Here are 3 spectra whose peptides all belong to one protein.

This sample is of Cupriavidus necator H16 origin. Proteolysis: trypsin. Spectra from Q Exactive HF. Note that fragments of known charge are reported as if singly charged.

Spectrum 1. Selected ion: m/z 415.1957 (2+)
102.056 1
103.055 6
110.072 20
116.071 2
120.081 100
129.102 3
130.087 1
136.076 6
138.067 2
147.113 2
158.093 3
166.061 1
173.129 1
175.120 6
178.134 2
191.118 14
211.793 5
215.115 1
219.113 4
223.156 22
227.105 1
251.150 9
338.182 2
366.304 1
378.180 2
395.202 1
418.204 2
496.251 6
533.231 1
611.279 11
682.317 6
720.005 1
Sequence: FADTYGR [99%]
Fragment assignments: y1 (175.120) | y3 (395.202) | y4 (496.251) | y5 (611.279) | y6 (682.317) | b2 (219.113) | y1-NH3 (158.093) | y2-NH3 (215.115) | y3-NH3 (378.180) | a2 (191.118) | immonium F (120.081) | immonium Y (136.076)

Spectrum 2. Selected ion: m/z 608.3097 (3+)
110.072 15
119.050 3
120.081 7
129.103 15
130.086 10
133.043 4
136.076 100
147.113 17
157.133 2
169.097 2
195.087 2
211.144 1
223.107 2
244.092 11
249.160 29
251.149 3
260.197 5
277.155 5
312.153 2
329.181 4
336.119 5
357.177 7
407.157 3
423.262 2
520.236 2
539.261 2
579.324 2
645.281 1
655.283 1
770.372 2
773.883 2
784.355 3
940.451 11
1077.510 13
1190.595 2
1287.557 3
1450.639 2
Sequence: IYGDALLHGVSNC(+57.02)YIK [99%]
Fragment assignments: y1 (147.113) | y2 (260.197) | y3 (423.262) | y6 (784.355) | y8 (940.451) | y9 (1077.510) | y9^2 (539.261) | y10 (1190.595) | y14^2 (773.883) | b2 (277.155) | b5 (520.236) | y1-H2O (129.103) | y1-NH3 (130.086) | a2 (249.160) | internal-HG (195.087) | internal-GDA (244.092) | internal-LH (251.149) | internal-YGD (336.119) | internal-GDAL (357.177) | internal-YGDA (407.157) | immonium H (110.072) | immonium C(cam) (133.043) | immonium Y (136.076)

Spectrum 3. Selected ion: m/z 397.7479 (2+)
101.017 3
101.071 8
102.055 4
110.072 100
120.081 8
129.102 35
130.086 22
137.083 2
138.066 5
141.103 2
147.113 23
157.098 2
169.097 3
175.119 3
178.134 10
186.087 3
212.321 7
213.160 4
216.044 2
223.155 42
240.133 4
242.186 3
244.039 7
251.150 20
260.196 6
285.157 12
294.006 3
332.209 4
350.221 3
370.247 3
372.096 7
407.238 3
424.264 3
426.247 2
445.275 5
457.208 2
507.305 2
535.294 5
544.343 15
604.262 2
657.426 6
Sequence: HIVGQLK [99%]
Fragment assignments: y1 (147.113) | y2 (260.196) | y4 (445.275) | y5 (544.343) | y6 (657.426) | b2 (251.150) | b3 (350.221) | b4 (407.238) | b5 (535.294) | y1-H2O (129.102) | y1-NH3 (130.086) | y2-H2O (242.186) | b3-H2O (332.209) | a2 (223.155) | a5 (507.305) | internal-VG (157.098) | internal-GQ (186.087) | internal-IV (213.160) | internal-VGQ (285.157) | immonium Q (101.071) | immonium H (110.072)

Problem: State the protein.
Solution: mannose-1-phosphate guanylyltransferase (manC2, Q0K7P0).

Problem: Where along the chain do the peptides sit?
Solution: IYGDALLHGVSNCYIK (299-314), HIVGQLK (350-356), FADTYGR (471-477).

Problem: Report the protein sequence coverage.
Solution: Residues covered: 30; residues in the protein: 479; coverage: 6%.